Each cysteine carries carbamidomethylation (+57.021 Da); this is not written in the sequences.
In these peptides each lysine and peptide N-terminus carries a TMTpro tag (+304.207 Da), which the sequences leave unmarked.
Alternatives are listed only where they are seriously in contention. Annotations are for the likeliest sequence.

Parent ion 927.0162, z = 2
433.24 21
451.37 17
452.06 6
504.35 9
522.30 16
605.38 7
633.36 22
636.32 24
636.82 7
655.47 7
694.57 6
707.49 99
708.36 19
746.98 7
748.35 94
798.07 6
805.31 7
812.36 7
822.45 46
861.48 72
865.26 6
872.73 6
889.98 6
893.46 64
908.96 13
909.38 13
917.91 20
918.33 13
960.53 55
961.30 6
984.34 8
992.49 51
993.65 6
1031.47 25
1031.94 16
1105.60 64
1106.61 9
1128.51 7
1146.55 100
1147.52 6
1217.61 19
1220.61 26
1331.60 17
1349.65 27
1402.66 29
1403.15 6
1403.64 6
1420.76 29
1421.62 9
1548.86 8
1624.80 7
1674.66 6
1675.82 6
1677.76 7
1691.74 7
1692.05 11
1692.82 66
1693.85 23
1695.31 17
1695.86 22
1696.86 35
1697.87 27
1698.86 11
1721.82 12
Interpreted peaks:
* 451.37 = y1
* 522.30 = y2
* 636.32 = y3
* 707.49 = y4
* 822.45 = y5
* 893.46 = y6
* 992.49 = y7
* 1105.60 = y8
* 1220.61 = y9
* 1349.65 = y10
* 1420.76 = y11
* 433.24 = b1
* 633.36 = b3
* 748.35 = b4
* 861.48 = b5
* 960.53 = b6
* 1031.47 = b7
* 1146.55 = b8
* 1217.61 = b9
* 1331.60 = b10
* 1402.66 = b11
* 805.31 = y5-NH3
* 1128.51 = b8-H2O
* 605.38 = a3
* 504.35 = b2 or y2-H2O
* 917.91 = precursor-H2O^2
* 708.36 = y4+i
* 993.65 = y7+i
* 1106.61 = y8+i
* 1147.52 = b8+i
* 1421.62 = y11+i
Top hit: QAEDIVADANAK 99%
Mods: only the fixed ones
Elemental formula: C67[13C]14H135N17[15N]4O27
Theoretical neutral mass: 1852.0187 Da
Share of listed intensity explained: 71%
Bond coverage: 11 of 11
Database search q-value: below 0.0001
Precursor neutral mass: 1852.018 Da
Order not shown by the fragments: none

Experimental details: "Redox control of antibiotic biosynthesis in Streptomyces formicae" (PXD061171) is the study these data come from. The sample originates from Streptomyces formicae. The sample: material: whole-cell biomass; medium: SFM agar; time: 5 days growth. Digestion was done with trypsin. MS2 spectra: CID, acquired on Orbitrap Eclipse. Fragments were measured at unit resolution, so match them within 0.5 m/z.